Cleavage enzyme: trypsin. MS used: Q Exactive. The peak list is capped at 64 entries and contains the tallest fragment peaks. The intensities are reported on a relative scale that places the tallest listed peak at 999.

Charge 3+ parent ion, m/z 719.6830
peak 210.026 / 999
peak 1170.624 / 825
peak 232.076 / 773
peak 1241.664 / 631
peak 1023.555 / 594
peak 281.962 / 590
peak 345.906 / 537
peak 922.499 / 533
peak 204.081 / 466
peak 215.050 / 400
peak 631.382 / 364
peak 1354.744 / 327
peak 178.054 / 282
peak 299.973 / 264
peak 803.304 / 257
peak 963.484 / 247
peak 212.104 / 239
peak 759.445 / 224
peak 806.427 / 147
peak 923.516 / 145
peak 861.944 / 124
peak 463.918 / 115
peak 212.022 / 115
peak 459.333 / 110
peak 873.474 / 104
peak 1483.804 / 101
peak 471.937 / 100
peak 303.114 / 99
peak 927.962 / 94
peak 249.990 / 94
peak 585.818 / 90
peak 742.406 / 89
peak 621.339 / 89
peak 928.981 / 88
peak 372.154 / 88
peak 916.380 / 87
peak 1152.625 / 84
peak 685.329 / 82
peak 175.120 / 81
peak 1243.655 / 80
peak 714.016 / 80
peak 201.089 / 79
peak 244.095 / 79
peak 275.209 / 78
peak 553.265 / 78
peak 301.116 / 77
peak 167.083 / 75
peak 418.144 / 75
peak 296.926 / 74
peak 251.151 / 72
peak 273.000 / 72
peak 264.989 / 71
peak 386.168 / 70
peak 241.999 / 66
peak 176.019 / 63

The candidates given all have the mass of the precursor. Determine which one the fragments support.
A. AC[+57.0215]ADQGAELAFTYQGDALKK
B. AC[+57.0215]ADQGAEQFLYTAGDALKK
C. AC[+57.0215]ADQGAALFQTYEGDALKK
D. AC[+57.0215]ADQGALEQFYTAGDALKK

A, peptide AC[+57.0215]ADQGAELAFTYQGDALKK.

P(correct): 99%
Interpreted peaks: {"275.209": "y2+", "459.333": "y4+", "631.382": "y6+", "759.445": "y7+", "922.499": "y8+", "1023.555": "y9+", "1170.624": "y10+", "585.818": "y10++", "1241.664": "y11+", "621.339": "y11++", "1354.744": "y12+", "1483.804": "y13+", "742.406": "y13++", "806.427": "y15++", "927.962": "y17++", "963.484": "y18++", "232.076": "b2+", "303.114": "b3+", "418.144": "b4+", "803.304": "b8+", "916.380": "b9+", "1152.625": "y10-H2O+", "861.944": "y16-NH3++", "204.081": "a2+", "714.016": "prec-NH3+++", "201.089": "int AE", "244.095": "int DQ", "301.116": "int DQG", "372.154": "int ADQG", "386.168": "int QGAE"}